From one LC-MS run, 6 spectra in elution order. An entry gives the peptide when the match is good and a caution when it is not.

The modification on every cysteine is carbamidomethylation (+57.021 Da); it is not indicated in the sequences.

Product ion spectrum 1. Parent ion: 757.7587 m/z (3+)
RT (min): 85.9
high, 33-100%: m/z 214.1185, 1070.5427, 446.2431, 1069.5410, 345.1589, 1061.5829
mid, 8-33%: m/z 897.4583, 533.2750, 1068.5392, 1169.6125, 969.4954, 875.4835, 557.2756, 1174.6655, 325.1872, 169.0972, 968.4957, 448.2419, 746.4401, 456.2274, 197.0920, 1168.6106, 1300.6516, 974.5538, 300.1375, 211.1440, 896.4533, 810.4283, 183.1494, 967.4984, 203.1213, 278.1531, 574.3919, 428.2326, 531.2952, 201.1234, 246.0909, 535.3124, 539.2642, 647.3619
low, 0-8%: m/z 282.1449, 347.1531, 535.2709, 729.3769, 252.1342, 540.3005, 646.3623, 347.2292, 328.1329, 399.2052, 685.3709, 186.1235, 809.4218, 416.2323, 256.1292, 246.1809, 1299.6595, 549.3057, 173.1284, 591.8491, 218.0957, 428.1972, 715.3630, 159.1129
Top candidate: no reliable match
Seems to contain ions of: VNMVTASYLSPAMK [z=2] - b2 214.12, y2 278.15, b3 345.16, y4 446.24, y5 533.28, y6 646.36, y7 809.42, y8 896.45, y9 967.50, y10 1068.54

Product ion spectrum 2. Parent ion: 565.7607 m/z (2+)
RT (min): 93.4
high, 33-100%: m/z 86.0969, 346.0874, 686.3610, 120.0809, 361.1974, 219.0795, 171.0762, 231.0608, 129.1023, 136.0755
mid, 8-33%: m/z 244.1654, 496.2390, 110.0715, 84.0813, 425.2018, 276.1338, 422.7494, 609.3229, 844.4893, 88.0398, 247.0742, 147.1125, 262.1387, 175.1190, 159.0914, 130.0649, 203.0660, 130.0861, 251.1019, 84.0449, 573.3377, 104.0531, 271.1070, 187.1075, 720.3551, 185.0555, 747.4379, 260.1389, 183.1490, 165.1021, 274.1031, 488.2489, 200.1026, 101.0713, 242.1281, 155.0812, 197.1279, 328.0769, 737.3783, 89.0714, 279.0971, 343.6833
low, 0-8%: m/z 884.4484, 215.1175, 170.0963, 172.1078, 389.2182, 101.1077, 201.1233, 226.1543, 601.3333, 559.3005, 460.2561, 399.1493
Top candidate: DMFQIAYDK (confidence 0.95)
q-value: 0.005
Protein: Atypical kinase COQ8A, mitochondrial (coq8aa, A0A8C4E9I2)
Peak labels:
immonium Q-NH3: 84.04
immonium K-NH3: 84.08
immonium L/I: 86.10
a1: 88.04
immonium Q: 101.07
immonium K: 101.11
immonium M: 104.05
immonium F: 120.08
y1-H2O: 129.10
y1-NH3: 130.09
immonium Y: 136.08
y1: 147.11
a2: 219.08
b2: 247.07
y2: 262.14
internal-FQI: 389.22
y3: 425.20
internal-FQIA: 460.26
y4: 496.24
y5: 609.32
y6-NH3: 720.36
y6: 737.38
y7: 884.45

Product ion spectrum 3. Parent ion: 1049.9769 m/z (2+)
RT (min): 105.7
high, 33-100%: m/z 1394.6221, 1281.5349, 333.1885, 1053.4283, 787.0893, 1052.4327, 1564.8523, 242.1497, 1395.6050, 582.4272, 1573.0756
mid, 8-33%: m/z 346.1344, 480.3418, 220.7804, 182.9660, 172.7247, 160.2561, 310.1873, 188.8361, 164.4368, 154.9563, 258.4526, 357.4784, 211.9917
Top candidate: LQFTDVPGDIFNECCQR (confidence 0.45)
Peak labels:
b2: 242.15
y11: 1395.61

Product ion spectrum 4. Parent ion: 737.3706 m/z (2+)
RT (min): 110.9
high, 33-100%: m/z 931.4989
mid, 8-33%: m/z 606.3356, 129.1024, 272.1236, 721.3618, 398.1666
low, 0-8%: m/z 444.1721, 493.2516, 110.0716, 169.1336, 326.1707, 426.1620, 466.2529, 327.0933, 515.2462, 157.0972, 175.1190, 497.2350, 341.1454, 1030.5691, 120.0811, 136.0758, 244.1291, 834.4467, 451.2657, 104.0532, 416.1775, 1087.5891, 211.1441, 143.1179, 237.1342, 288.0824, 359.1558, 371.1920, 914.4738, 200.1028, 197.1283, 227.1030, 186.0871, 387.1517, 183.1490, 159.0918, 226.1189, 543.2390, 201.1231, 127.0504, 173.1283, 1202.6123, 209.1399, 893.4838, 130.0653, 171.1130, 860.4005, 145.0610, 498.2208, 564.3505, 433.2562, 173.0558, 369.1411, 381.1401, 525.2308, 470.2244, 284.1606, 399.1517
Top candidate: no peptide assigned

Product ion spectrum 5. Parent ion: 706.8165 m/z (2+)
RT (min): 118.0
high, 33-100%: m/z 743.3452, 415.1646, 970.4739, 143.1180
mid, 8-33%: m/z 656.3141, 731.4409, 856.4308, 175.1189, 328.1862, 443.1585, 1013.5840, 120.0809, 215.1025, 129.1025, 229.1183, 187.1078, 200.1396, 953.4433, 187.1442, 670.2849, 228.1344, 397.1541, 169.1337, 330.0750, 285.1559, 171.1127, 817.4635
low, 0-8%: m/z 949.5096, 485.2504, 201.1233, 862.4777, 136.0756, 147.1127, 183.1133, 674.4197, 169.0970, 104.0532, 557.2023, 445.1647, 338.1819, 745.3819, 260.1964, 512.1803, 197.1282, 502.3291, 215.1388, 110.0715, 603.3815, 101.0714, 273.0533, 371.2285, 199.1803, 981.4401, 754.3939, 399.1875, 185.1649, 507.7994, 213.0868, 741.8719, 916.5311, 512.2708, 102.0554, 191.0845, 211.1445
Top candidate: not identified

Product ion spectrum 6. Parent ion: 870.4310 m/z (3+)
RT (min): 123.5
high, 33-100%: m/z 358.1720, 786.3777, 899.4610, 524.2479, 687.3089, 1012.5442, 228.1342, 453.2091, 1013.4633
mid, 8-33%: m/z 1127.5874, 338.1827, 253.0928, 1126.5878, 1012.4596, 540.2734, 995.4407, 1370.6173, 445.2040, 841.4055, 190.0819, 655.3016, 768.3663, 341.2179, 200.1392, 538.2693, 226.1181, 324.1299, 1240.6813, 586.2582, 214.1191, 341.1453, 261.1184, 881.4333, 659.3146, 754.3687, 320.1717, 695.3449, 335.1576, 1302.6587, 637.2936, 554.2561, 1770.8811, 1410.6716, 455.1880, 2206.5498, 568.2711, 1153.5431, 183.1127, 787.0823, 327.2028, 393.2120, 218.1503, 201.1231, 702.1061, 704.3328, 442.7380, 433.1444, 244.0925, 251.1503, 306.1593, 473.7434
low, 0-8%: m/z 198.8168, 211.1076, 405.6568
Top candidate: no confident match

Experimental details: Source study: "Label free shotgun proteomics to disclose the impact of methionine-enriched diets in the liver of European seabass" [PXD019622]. The sample was prepared from Dicentrarchus labrax. Recorded for this sample: material: liver; time: 85 days of feeding. Proteins were proteolysed with trypsin. Spectrometer: Q Exactive.